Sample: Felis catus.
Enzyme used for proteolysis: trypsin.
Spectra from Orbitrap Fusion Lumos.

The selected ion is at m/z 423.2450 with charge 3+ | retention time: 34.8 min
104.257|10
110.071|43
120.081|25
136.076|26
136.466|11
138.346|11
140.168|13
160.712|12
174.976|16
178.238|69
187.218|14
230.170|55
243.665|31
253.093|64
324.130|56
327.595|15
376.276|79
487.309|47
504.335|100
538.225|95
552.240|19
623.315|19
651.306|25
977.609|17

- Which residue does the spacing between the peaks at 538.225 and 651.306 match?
  The spacing comes out at 113.081. That corresponds to leucine or isoleucine (L/I), residue mass 113.084.

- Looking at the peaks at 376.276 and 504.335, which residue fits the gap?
  With a residue mass of 128.059, glutamine (Q) matches the gap of 128.059.

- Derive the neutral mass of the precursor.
  1266.713 Da, from (m/z − 1.00728) × 3.

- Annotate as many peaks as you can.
  110.071 is immonium H | 230.170 is cleaved tag | 253.093 is b2 | 324.130 is b3 | 376.276 is y1 | 487.309 is y2-NH3 | 504.335 is y2 | 538.225 is b5 | 623.315 is a6 | 651.306 is b6

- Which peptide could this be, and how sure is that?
  1. DHAVDLIQK(+229.16)	0.99

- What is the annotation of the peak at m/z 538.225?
  The m/z 538.225 peak is b5, meaning the first 5 residues (DHAVD), charge 1+.